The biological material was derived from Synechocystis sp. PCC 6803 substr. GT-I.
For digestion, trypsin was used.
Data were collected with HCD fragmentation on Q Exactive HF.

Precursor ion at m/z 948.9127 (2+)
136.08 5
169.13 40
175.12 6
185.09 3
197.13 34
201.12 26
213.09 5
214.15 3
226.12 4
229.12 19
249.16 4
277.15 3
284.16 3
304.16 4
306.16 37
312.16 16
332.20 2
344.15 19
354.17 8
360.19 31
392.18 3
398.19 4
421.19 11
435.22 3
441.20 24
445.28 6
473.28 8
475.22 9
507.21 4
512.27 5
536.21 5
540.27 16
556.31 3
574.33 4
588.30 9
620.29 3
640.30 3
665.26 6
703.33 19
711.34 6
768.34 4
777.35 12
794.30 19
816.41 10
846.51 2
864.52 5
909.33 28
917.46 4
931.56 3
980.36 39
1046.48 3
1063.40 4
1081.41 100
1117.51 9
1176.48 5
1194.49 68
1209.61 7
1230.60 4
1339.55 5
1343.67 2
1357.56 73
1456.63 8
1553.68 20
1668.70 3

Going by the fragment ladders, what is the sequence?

Precursor: m/z 948.9127; charge: 2+; neutral mass: 1895.811 Da.

With water plus a proton (19.018) as the starting point, the y ladder from the C-terminus reads:
y1 175.12: +156.10 = R
y2 306.16: +131.04 = M
y3 421.19: +115.03 = D
y4 536.21: +115.02 = D
y5 665.26: +129.05 = E
y6 794.30: +129.04 = E
y7 909.33: +115.03 = D
y8 980.36: +71.03 = A
y9 1081.41: +101.05 = T
y10 1194.49: +113.08 = L/I
y11 1357.56: +163.07 = Y
y12 1456.63: +99.07 = V
y13 1553.68: +97.05 = P
y14 1668.70: +115.02 = D
Remainder from the last y ion to MH+: 228.12 = a gap that fits D + L/I, or E + V (order open)

b ions in order from the N-terminus, measured from a proton (1.007):
b2 229.12: +228.11 = a gap that fits D + L/I, or E + V, or M + P (order open)
b3 344.15: +115.03 = D
b4 441.20: +97.05 = P
b5 540.27: +99.07 = V
b6 703.33: +163.06 = Y
b7 816.41: +113.08 = L/I
b8 917.46: +101.05 = T

These steps get as far as [228.11]DPVYLTADEEDDMR, leaving the gaps open. Any L could be I.

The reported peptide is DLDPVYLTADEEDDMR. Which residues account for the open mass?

228.11: DL, 228.111 by calculation
Calculated mass 1895.809 Da; observed 1895.811 Da.

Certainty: very high, 99%
Peaks accounted for:
136.08  imm. Y
169.13  internal PV-CO
175.12  y1
185.09  internal DP-CO
197.13  internal PV
201.12  a2
213.09  internal DP
229.12  b2
249.16  internal YL-CO
277.15  internal YL
306.16  y2
312.16  internal DPV
344.15  b3
360.19  internal PVY
421.19  y3
441.20  b4
473.28  internal PVYL
475.22  internal DPVY
512.27  a5
536.21  y4
540.27  b5
574.33  internal PVYLT
665.26  y5
703.33  b6
768.34  y13-H2O 2+
777.35  y13 2+
794.30  y6
816.41  b7
909.33  y7
917.46  b8
980.36  y8
1063.40  y9-H2O
1081.41  y9
1176.48  y10-H2O
1194.49  y10
1339.55  y11-H2O
1357.56  y11
1456.63  y12
1553.68  y13
1668.70  y14